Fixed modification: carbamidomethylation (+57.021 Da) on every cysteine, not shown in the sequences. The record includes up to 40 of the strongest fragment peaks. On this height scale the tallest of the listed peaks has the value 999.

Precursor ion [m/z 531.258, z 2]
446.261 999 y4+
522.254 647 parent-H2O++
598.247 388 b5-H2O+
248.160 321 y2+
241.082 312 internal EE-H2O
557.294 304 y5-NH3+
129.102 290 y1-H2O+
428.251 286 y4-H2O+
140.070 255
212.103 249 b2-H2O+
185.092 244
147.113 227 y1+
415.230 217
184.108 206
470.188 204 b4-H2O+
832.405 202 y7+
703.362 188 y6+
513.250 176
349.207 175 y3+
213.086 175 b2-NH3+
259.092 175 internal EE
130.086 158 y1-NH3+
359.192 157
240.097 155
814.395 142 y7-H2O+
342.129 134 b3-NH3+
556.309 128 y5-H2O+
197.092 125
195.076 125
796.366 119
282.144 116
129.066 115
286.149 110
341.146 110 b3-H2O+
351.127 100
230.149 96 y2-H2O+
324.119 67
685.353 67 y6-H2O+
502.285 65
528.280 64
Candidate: QTEEQPTTK, near certain
Modifications: none
Explained intensity: 71%
Cleavages seen: 6 of 8
From protein: U3 small nucleolar RNA-associated protein 6 homolog (UTP6, Q9NYH9)
Observed mass: 1060.501 Da
Residues the ladder does not order: Q1-T2, E4-Q5

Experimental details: Species of origin: Homo sapiens. Fragmentation = HCD.